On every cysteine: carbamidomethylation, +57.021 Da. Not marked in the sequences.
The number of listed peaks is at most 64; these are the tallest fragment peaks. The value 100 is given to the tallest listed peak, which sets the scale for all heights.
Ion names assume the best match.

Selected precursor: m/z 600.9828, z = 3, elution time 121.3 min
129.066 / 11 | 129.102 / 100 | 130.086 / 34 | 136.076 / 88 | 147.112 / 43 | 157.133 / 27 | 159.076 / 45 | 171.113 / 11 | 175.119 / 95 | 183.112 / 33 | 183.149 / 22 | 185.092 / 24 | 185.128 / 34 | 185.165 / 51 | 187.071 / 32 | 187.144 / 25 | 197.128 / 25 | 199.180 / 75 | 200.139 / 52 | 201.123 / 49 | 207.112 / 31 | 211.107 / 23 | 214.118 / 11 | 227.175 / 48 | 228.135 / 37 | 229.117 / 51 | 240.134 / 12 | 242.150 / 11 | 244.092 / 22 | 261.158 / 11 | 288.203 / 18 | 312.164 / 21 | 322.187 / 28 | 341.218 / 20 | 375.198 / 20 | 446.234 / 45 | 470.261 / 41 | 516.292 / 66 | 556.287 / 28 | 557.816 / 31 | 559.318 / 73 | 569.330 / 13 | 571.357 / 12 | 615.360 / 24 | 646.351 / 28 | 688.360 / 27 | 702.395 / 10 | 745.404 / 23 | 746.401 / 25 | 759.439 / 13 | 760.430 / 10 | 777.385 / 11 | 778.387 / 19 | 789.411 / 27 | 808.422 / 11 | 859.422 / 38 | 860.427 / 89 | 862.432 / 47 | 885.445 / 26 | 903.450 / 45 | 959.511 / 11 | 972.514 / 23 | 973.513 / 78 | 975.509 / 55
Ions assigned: y1 +R (175.119) | y3 +AE (375.198) | y4 +A (446.234) | y5 +L (559.318) | y6 +E (688.360) | y7 +T (789.411) | y8 +N (903.450) | b2 +[+26.0157]-TT (229.117) | b4 +LQ (470.261) | b5 +V (569.330) | y8-18 (885.445) | y14-17(2+) (778.387) | b2-18 (211.107) | a2 (201.123) | int LQV (341.218)
Proposed peptides: {"[+26.0157]-TTLQVDTLNTELAAER": "85%", "another sequence or form": "15%"}
Modifications: an acetaldehyde adduct on the N-terminus
Error: +0.0 ppm
Explained intensity: 26%
Backbone bonds with an ion: 10 of 15
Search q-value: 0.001
From protein: Myosin-10 (Myh10, Q61879)
Residues: 1762-1777
Measured neutral mass: 1799.927 Da
Order not shown by the fragments: T1-T2, L3-Q4, D6-L8, A14-E15

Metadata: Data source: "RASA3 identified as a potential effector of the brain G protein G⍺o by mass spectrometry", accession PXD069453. This sample is of Mus musculus origin. Sample conditions: material: whole brain lysate immunoprecipitate; treatment: anti-Gαo IP, GDP; dose: 100 µM nucleotide; extract: gel plug in-gel tryptic digest. The proteins underwent trypsin digestion. Setup: Q Exactive Plus, HCD.